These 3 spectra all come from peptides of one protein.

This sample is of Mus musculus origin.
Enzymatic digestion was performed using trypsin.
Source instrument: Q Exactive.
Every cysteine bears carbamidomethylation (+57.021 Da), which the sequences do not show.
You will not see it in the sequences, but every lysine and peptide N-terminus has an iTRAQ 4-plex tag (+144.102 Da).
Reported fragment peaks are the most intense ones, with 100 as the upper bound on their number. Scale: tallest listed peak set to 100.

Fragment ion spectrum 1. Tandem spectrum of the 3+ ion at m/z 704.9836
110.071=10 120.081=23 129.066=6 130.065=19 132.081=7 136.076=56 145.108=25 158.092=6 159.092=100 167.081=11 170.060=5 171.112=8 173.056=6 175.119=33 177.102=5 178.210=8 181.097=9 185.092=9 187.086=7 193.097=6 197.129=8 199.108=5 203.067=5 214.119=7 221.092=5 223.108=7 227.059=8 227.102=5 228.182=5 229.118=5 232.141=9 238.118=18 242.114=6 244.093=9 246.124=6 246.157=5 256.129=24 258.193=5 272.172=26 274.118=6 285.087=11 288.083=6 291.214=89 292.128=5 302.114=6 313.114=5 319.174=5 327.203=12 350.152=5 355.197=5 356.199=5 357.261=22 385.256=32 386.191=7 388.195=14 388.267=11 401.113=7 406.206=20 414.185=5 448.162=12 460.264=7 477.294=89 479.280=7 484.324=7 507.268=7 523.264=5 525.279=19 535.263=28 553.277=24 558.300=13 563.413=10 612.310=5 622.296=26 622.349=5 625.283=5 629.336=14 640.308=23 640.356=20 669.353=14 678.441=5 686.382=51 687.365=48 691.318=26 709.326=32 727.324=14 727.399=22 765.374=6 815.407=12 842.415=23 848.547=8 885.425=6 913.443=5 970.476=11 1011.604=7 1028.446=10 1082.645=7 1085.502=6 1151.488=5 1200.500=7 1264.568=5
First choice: SSSFSSWDDGADSYWK
ID confidence: confident, 99%
Fragment ions: 120.08 is Imm-F, 129.07 is int. GA, 136.08 is Imm-Y, 145.11 is tag ion, 159.09 is Imm-W, 173.06 is int. DG, 203.07 is int. DS, 232.14 is b1, 244.09 is int. DGA, 246.12 is int. SW-CO, 274.12 is int. SW, 288.08 is int. DDG, 291.21 is y1, 302.11 is int. WD, 319.17 is b2, 350.15 is int. YW, 355.20 is y4-H2O++, 388.20 is b3-H2O, 406.21 is b3, 460.26 is y2-NH3, 477.29 is y2, 525.28 is a4, 535.26 is b4-H2O, 553.28 is b4, 612.31 is a5, 622.30 is b5-H2O, 622.35 is y3-H2O, 640.31 is b5, 640.36 is y3, 709.33 is b6-H2O, 727.40 is y4, 842.42 is y5, 913.44 is y6, 970.48 is y7, 1028.45 is b8, 1085.50 is y8, 1200.50 is b10

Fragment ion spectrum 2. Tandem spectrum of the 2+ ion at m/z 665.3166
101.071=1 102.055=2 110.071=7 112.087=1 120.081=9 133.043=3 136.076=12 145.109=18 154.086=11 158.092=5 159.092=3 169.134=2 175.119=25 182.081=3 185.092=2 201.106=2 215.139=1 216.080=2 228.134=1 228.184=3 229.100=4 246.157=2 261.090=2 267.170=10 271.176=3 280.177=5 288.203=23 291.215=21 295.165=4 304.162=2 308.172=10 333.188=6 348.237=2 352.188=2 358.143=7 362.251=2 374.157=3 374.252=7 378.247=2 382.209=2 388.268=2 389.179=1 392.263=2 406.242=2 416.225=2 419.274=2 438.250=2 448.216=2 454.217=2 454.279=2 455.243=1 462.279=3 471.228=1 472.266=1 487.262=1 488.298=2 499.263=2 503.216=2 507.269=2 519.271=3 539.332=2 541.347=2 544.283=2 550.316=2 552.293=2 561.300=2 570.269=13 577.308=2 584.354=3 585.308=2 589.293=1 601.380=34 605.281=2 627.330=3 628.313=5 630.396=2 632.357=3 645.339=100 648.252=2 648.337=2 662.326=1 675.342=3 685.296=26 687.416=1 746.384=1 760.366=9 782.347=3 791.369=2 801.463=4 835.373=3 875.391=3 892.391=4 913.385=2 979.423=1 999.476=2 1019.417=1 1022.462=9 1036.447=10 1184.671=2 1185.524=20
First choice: YFDDPMELR
ID confidence: confident, 99%
Fragment ions: 102.06 is Imm-E, 112.09 is Imm-R-NH3, 120.08 is Imm-F, 136.08 is Imm-Y, 145.11 is tag ion, 158.09 is y1-NH3, 175.12 is y1, 201.11 is int. PM-CO, 229.10 is int. PM, 261.09 is int. ME, 271.18 is y2-NH3, 280.18 is a1, 288.20 is y2, 308.17 is b1, 358.14 is int. PME, 455.24 is b2, 471.23 is int. PMEL, 503.22 is y8-NH3++, 570.27 is b3, 627.33 is y5-H2O, 628.31 is y5-NH3, 645.34 is y5, 685.30 is b4, 760.37 is y6, 782.35 is b5, 875.39 is y7, 913.39 is b6, 1022.46 is y8

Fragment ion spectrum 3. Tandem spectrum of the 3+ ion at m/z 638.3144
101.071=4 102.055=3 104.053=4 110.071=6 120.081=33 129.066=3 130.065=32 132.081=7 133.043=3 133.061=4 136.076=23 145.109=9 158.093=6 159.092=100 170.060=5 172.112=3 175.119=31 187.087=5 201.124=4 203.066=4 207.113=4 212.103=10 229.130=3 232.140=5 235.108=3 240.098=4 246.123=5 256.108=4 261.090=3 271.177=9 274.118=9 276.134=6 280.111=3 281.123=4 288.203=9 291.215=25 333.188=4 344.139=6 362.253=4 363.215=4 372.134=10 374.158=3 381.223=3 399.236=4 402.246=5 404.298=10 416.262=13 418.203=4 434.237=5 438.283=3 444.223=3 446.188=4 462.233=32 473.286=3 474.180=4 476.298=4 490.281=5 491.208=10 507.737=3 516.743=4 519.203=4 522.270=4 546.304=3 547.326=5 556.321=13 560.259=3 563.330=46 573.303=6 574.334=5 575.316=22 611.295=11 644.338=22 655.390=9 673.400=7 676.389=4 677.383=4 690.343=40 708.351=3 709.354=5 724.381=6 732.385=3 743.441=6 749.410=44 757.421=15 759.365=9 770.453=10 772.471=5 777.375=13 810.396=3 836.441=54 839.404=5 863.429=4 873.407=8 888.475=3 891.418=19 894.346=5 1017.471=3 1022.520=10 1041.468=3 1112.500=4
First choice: STELDSNWSWFQLR
ID confidence: confident, 99%
Fragment ions: 101.07 is Imm-Q, 102.06 is Imm-E, 120.08 is Imm-F, 145.11 is tag ion, 158.09 is y1-NH3, 159.09 is Imm-W, 175.12 is y1, 203.07 is int. DS, 232.14 is b1, 246.12 is int. WS-CO, 256.11 is int. WS-H2O, 271.18 is y2-NH3, 274.12 is int. WS, 276.13 is int. FQ, 288.20 is y2, 333.19 is b2, 399.24 is y3-NH3, 416.26 is y3, 434.24 is a3, 444.22 is b3-H2O, 462.23 is b3, 546.30 is y4-NH3, 563.33 is y4, 575.32 is b4, 690.34 is b5, 732.39 is y5-NH3, 749.41 is y5, 759.37 is b6-H2O, 777.38 is b6, 836.44 is y6, 863.43 is a7, 873.41 is b7-H2O, 891.42 is b7, 1022.52 is y7

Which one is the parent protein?
ADP-ribosylation factor GTPase-activating protein 3 (Arfgap3, Q9D8S3).

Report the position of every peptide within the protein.
STELDSNWSWFQLR (64-77), YFDDPMELR (363-371), SSSFSSWDDGADSYWK (372-387).

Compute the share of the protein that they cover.
The covered part amounts to 39 of 523 residues (7%).